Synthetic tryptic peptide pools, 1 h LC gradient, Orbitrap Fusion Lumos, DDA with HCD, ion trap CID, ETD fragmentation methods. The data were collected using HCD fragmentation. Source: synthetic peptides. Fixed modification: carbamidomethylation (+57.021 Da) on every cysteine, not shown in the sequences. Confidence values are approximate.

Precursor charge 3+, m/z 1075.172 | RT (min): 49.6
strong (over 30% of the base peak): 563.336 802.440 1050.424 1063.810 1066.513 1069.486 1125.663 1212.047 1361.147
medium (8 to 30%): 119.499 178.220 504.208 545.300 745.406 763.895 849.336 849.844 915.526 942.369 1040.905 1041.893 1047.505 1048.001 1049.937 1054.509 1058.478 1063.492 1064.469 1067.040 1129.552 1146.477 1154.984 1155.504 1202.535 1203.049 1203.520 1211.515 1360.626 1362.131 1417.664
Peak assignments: {"y7": 802.440, "y10": 1125.663, "prec-NH3+++": 1069.486, "b18++ 13C": 1050.424, "y10++": 563.336, "b18++": 1049.937, "y8": 915.526, "b21-NH3++": 1203.049, "b20++ 13C": 1155.504, "b21++": 1211.515, "y19++ 13C": 1048.001, "y24++": 1360.626, "b14++ 13C": 849.844, "b18-H2O++": 1040.905, "y4": 545.300, "b14++": 849.336, "b16++": 942.369, "b20++": 1154.984, "b21-H2O++": 1202.535, "y19++": 1047.505, "b20-NH3++": 1146.477, "y14++": 763.895, "y6": 745.406, "b4": 504.208}
First choice: ETCISNDFYSHM[Oxidation]PVGETNPLIGSLLQER
Assignment confidence: 90%
Competing matches: -
Modified residues: oxidation on M12 | Share of listed intensity explained: 64% | Bonds covered: 9 of 27 | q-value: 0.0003 | Cleavage: one end was not made by the enzyme | Residues whose order the peaks leave open: E1-I4, S5-Y9, S10-V14, G15-E16, T17-N18, P19-L20, S23-L24, L25-R28